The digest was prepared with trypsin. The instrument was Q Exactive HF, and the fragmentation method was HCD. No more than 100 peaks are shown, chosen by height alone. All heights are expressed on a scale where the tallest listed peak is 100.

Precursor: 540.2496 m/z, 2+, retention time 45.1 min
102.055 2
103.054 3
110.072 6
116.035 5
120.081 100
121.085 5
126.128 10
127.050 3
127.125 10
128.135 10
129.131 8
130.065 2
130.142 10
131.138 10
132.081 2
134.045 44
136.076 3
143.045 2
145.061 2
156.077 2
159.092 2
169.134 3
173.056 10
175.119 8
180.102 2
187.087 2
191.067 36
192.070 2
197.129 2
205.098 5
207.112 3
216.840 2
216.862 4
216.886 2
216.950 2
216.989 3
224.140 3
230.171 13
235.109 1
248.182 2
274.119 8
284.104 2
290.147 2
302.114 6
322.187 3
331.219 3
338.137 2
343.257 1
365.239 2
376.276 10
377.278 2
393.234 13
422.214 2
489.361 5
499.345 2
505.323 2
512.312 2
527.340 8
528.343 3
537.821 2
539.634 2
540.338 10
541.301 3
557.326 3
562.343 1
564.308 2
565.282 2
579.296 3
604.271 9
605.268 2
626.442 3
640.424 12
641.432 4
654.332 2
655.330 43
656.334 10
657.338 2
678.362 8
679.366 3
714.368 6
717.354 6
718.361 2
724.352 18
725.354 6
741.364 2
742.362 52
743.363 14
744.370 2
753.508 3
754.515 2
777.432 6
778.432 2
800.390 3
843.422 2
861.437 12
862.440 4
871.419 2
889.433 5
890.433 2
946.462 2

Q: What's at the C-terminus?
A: The residue is aspartate (D).

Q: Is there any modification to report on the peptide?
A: Yes. Modification entry: a TMT 6/10/11-plex tag on the N-terminus.

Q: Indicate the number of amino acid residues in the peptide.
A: Peptide length = 7 residues.

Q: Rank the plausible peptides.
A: [+229.1629]-YFDSFGD
Estimated probability: 90%
Other candidates: none

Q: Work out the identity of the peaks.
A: 116.035 [y1-H2O], 120.081 [immonium F], 121.085 [immonium F M+1], 126.128 [reporter], 127.125 [reporter], 128.135 [reporter], 129.131 [reporter], 130.142 [reporter], 131.138 [reporter], 134.045 [y1], 136.076 [immonium Y], 173.056 [y2-H2O], 191.067 [y2], 192.070 [y2 M+1], 205.098 [internal-FG], 207.112 [internal-SF-CO], 230.171 [whole tag], 235.109 [internal-SF], 338.137 [y3], 365.239 [a1], 393.234 [b1], 512.312 [a2], 655.330 [b3], 656.334 [b3 M+1], 657.338 [b3 M+2], 714.368 [a4], 724.352 [b4-H2O], 725.354 [b4-H2O M+1], 742.362 [b4], 743.363 [b4 M+1], 744.370 [b4 M+2], 861.437 [a5], 862.440 [a5 M+1], 871.419 [b5-H2O], 889.433 [b5], 890.433 [b5 M+1]

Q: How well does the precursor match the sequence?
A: theoretical_mz=540.2478; error=+3.3 ppm.

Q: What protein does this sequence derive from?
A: Hemoglobin subunit beta-1 (Hbb, P02091), residues 42 to 48 (other genes whose proteins hold it: 1).

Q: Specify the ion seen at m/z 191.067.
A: Assignment for m/z 191.067: y2, i.e. the last 2 residues (GD), charge 1+.

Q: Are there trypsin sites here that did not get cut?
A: Zero.